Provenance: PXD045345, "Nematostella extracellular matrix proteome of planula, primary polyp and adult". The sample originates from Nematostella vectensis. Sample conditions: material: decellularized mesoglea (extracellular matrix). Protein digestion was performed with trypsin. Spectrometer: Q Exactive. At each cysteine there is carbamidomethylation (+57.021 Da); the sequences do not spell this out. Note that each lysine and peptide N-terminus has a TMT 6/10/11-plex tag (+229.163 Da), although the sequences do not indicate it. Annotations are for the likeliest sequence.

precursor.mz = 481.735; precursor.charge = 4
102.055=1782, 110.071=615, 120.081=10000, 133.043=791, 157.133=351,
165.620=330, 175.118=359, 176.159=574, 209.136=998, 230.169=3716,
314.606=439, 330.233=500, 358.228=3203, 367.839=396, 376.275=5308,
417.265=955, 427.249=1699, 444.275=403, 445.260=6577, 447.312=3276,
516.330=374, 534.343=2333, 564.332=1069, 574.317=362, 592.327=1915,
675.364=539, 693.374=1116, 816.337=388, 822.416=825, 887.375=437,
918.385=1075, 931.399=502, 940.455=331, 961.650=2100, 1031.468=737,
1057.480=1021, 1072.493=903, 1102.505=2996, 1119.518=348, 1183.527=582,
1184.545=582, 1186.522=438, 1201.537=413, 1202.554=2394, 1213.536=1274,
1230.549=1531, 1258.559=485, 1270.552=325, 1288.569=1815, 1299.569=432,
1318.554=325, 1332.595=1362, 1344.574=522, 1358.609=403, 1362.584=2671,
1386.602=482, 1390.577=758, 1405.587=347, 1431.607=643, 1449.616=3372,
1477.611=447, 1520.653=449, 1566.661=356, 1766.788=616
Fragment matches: 120.08 imm(F), 445.26 b2, 376.28 y1, 230.17 intact tag, 1449.62 a11, 447.31 y2, 358.23 b1, 1102.51 y8, 1362.58 a10, 1202.55 a9, 534.34 y3, 592.33 b3, 102.06 imm(E), 427.25 b2-H2O, 1230.55 b9, 1332.60 y10, 693.37 b4, 918.39 y6, 564.33 a3, 417.27 a2, 822.42 b5, 133.04 imm(C(cam)), 1390.58 b10, 1031.47 y7, 675.36 b4-H2O, 330.23 a1, 1477.61 b11, 516.33 y3-H2O, 574.32 b3-H2O
Best candidate: QSFTEAIGECSAK with a calcium ion in place of two protons (+37.947 Da) (unlocalised) (90%)
Observed mass: 1922.911 Da